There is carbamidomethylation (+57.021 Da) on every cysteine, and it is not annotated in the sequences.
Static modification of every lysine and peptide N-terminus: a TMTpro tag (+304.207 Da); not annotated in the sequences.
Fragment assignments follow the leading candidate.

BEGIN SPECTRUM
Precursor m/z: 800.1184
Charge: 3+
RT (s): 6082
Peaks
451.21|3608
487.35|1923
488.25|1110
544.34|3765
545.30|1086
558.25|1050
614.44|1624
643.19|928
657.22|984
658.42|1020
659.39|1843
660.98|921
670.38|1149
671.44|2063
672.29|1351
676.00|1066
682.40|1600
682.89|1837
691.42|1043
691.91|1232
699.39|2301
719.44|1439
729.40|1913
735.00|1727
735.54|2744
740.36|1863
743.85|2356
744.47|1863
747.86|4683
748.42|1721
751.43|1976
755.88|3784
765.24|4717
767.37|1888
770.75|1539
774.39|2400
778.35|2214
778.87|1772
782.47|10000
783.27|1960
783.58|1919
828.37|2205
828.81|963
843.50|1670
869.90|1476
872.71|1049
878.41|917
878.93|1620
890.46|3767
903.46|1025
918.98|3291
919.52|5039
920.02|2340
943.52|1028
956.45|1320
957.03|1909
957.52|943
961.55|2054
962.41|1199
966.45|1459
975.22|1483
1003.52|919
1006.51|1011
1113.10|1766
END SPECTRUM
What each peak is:
487.35  y4
544.34  y5
744.47  y7
843.50  y8
614.44  y12++
719.44  y14++
961.55  b7
943.52  b7-H2O
918.98  b16-H2O++
545.30  y5 isotope
962.41  b7 isotope
Best hit: AAAAGWEPLDGLVVTVGVNVR (prob. 90%)
Chemical formula: C102[13C]7H177N27[15N]2O31
Theoretical neutral mass: 2397.3341 Da
Precursor error: -0.3 ppm
Bond coverage: 6 of 20
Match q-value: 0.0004
From protein: 3-oxoacyl-[acyl-carrier protein] reductase (KY5_0938c, A0A291Q384)
Position in protein: 88-108
Protein's organism: Streptomyces formicae
Measured neutral mass: 2397.333 Da
Residues whose order the peaks leave open: A1-E7, P8-L9, D10-V13, T15-V16, V18-R21

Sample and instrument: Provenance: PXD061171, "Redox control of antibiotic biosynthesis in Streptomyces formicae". Material from Streptomyces formicae was analysed. Recorded for this sample: material: whole-cell biomass; medium: SFM agar; time: 5 days growth. Proteins were proteolysed with trypsin. How were the spectra acquired? On Orbitrap Eclipse, using CID. Low-resolution MS/MS; allow 0.5 m/z on fragment masses.